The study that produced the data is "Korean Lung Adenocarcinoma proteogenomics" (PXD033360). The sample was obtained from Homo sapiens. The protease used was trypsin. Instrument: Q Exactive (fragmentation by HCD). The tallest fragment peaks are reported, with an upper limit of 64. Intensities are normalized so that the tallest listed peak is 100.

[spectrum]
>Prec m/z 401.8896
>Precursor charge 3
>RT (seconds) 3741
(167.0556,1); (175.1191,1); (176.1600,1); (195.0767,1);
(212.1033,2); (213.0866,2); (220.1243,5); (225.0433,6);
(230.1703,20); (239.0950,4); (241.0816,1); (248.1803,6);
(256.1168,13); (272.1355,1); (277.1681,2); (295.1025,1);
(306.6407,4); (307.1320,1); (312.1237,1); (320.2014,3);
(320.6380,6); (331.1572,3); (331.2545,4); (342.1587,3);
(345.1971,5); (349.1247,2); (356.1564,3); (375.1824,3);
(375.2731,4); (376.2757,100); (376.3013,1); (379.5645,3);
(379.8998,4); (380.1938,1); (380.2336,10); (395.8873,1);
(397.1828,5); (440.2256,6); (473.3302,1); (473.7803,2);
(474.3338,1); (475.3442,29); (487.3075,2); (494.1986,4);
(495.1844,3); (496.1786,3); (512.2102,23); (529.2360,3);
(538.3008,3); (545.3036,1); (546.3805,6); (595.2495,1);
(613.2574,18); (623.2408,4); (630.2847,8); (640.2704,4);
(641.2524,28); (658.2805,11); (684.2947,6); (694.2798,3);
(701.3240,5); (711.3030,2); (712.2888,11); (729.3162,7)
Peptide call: QERDEAVK[TMT6plex]
ID confidence: very strong
PTMs: a TMT 6/10/11-plex tag on K8 | Mass error: +1.0 ppm | Intensity explained: 68% | Bond coverage: 6 of 7 | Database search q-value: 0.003 | Protein: Shootin-1 (SHTN1, A0MZ66) | Residues: 43-50 | Order not shown by the fragments: R3-D4
What each peak is: 230.1703 is cleaved tag, 241.0816 is b_2-NH3, 256.1168 is b_4-H2O++, 272.1355 is internal RD, 320.6380 is b_5-H2O++, 356.1564 is b_6-H2O++, 376.2757 is y_1, 395.8873 is precursor-H2O+++, 397.1828 is b_3-NH3, 473.7803 is y_6++, 475.3442 is y_2, 512.2102 is b_4-NH3, 529.2360 is b_4, 538.3008 is y_7++, 546.3805 is y_3, 630.2847 is a_5, 640.2704 is b_5-H2O, 641.2524 is b_5-NH3, 658.2805 is b_5, 701.3240 is a_6, 711.3030 is b_6-H2O, 712.2888 is b_6-NH3, 729.3162 is b_6